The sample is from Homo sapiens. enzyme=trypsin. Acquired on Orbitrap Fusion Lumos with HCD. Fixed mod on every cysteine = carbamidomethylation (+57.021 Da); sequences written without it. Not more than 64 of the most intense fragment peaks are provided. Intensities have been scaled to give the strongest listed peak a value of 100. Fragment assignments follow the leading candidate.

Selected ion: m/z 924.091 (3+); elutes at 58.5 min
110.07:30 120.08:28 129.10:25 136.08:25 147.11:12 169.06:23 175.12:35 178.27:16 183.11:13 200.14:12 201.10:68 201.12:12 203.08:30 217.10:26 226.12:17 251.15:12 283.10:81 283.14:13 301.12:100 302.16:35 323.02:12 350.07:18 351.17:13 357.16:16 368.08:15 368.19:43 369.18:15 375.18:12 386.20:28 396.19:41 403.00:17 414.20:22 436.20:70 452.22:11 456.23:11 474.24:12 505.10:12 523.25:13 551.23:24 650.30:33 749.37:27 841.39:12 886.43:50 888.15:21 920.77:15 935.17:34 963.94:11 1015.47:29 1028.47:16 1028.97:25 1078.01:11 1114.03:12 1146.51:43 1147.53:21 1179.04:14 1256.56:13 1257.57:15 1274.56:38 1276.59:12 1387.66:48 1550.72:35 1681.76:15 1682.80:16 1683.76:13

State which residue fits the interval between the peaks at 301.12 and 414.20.
The gap amounts to 113.08; the matching residue is leucine or isoleucine (L/I) at residue mass 113.08.

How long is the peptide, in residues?
Residues: 24.

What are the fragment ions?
{"110.07": "immonium H", "136.08": "immonium Y", "169.06": "b2-H2O", "175.12": "y1", "203.08": "int MA", "283.10": "b3-H2O", "301.12": "b3", "302.16": "int MAV", "386.20": "a4", "396.19": "b4-H2O", "414.20": "b4", "436.20": "y3", "551.23": "y4", "650.30": "y5", "749.37": "y6", "841.39": "y13^2", "886.43": "y7", "1015.47": "y8", "1028.47": "y17^2", "1028.97": "y17^2 iso1", "1078.01": "y18^2", "1146.51": "y9", "1179.04": "y20^2", "1256.56": "y10-H2O", "1257.57": "y10-H2O iso1", "1274.56": "y10", "1387.66": "y11", "1550.72": "y12", "1681.76": "y13"}

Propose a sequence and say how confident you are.
EGNIMAVMATAMYLQMEHVVDTCR (0.99)